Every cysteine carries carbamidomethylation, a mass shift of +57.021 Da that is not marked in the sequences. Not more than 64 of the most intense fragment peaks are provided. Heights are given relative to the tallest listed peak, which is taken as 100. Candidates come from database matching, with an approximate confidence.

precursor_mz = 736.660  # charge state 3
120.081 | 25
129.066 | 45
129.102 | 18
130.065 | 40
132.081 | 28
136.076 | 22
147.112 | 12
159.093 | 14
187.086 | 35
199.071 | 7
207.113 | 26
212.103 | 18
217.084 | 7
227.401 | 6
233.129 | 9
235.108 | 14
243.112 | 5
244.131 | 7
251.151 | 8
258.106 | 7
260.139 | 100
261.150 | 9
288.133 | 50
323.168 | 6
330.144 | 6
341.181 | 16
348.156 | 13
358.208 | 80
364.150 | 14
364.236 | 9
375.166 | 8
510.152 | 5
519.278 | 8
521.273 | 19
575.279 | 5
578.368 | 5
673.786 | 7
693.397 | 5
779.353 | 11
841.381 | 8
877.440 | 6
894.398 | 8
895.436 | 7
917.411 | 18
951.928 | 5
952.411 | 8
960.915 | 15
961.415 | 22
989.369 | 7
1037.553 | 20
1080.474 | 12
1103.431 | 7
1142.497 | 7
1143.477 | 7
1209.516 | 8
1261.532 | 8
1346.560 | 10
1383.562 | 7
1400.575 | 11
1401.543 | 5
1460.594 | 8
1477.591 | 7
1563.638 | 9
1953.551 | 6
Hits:
* TWSPYLNHEWDEEYPNK (0.99)
Modified residues: none | Explained intensity: 53% | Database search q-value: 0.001 | Observed mass: 2206.958 Da | Termini: one end was not made by the enzyme | Residues whose order the peaks leave open: T1-W2, P4-L6, P15-N16
Identified fragments:
m/z 129.102: y1-H2O
m/z 136.076: immonium Y
m/z 147.112: y1
m/z 159.093: immonium W
m/z 212.103: int. PN
m/z 244.131: y2-NH3
m/z 260.139: a2
m/z 288.133: b2
m/z 330.144: int. SPY-H2O
m/z 341.181: y3-NH3
m/z 348.156: int. SPY
m/z 358.208: y3
m/z 375.166: b3
m/z 521.273: y4
m/z 673.786: y10 2+
m/z 779.353: y6
m/z 894.398: y7
m/z 917.411: y14 2+
m/z 951.928: y15-H2O 2+
m/z 952.411: y15-NH3 2+
m/z 960.915: y15 2+
m/z 961.415: y15 2+ 13C
m/z 1080.474: y8
m/z 1209.516: y9
m/z 1346.560: y10
m/z 1460.594: y11

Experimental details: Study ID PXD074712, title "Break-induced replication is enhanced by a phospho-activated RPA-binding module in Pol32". Species listed for the study: Escherichia coli and Saccharomyces cerevisiae. Experimental condition: material: recombinant Trx-Pol32 RBM (aa 248-264) fusion protein expressed in E. coli; treatment: in vitro kinase reaction with TAP-tagged Cdc7. Digested with trypsin. Instrument: Orbitrap Exploris 480 (fragmentation by HCD).